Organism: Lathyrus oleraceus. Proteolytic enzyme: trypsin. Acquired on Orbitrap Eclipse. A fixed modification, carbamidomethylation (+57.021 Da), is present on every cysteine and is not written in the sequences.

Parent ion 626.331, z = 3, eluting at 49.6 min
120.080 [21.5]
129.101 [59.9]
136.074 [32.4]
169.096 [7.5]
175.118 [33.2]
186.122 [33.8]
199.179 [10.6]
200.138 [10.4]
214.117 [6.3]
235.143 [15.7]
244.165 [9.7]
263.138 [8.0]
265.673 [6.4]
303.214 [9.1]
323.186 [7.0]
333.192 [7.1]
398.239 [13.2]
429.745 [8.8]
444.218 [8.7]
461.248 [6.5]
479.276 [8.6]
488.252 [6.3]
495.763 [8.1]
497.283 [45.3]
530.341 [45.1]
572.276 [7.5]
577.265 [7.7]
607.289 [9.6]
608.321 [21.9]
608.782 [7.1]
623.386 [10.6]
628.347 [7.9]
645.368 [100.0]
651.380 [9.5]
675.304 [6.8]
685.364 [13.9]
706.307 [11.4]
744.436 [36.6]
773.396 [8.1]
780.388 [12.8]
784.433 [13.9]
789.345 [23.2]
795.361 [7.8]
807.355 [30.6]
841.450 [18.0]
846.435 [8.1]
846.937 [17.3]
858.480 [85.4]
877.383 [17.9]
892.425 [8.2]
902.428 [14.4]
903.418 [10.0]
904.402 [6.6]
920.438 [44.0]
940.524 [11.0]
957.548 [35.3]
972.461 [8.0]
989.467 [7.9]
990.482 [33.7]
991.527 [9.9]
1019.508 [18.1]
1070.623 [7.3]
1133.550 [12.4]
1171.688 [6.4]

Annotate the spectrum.
120.080,Imm-F
169.096,b2-NH3+
175.118,y1+
186.122,b2+
200.138,y3-NH3++
214.117,internal VN
265.673,y4++
303.214,y2+
323.186,y5++
333.192,b3+
429.745,y7++
479.276,y8++
530.341,y4+
577.265,b5+
628.347,y5-NH3+
645.368,y5+
706.307,b6+
744.436,y6+
789.345,b7-H2O+
807.355,b7+
841.450,y7-NH3+
846.435,y14++
858.480,y7+
902.428,b8-H2O+
903.418,b8-NH3+
920.438,b8+
940.524,y8-NH3+
957.548,y8+
1019.508,b9+
1070.623,y9+
1133.550,b10+
1171.688,y10+

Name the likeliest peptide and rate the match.
GKFDEETLVNVN[Deamidated]NIKR
Match confidence: 98%
Runners-up: -

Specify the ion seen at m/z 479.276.
m/z 479.276: y8++, the last 8 residues (VNVNNIKR), charge 2+.

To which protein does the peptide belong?
Myelin-associated oligodendrocyte basic protein (KIW84_030383, A0A9D5ATV1, Pisum sativum), residues 281 to 296.